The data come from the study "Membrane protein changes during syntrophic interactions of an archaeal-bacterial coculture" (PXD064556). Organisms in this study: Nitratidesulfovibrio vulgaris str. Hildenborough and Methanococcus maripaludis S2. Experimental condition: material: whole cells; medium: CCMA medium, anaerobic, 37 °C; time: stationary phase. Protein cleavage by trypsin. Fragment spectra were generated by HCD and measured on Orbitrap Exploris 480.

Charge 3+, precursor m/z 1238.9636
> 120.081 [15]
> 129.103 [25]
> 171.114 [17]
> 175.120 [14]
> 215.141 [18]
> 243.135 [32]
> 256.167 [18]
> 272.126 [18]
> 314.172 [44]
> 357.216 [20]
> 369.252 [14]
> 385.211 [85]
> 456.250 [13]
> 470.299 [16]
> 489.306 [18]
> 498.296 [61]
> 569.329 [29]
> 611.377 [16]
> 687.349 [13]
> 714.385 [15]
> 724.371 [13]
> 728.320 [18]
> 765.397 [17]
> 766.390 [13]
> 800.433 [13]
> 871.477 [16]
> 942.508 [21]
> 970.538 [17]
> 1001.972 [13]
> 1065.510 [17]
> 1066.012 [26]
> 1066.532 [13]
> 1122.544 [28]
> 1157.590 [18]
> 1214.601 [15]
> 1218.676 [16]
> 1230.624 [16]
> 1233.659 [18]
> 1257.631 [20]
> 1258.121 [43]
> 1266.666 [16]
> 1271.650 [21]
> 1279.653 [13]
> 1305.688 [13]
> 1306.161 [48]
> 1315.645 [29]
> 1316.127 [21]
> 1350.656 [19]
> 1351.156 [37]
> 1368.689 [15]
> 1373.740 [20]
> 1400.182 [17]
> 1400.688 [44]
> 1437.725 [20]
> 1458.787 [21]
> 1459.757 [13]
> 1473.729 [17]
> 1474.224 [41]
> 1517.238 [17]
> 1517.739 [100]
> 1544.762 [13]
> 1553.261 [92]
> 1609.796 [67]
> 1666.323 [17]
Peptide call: IEAAILASFVADSLALGAHWEYDQQHILQEYGR
Estimated probability: 0.90
Also possible: n/a
Chemical formula: C169H252N44O51 | Cleavages seen: 14 of 32 | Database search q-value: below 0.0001
Peaks accounted for: [(385.211, "b4+"), (498.296, "b5+"), (314.172, "b3+"), (1400.688, "y24++ 13C"), (1474.224, "y25++ 13C"), (1351.156, "b25++ 13C"), (243.135, "b2+"), (1066.012, "y17++ 13C"), (1271.650, "y10+"), (357.216, "a4+"), (1257.631, "y21++"), (1350.656, "b25++"), (215.141, "a2+"), (272.126, "internal-EAA"), (256.167, "internal-AAI"), (765.397, "y6+"), (1400.182, "y24++"), (1473.729, "y25++"), (1517.238, "y26++"), (1065.510, "y17++"), (470.299, "a5+"), (611.377, "b6+"), (1368.689, "y11-H2O+"), (120.081, "immonium F"), (175.120, "y1+"), (369.252, "internal-AAIL")]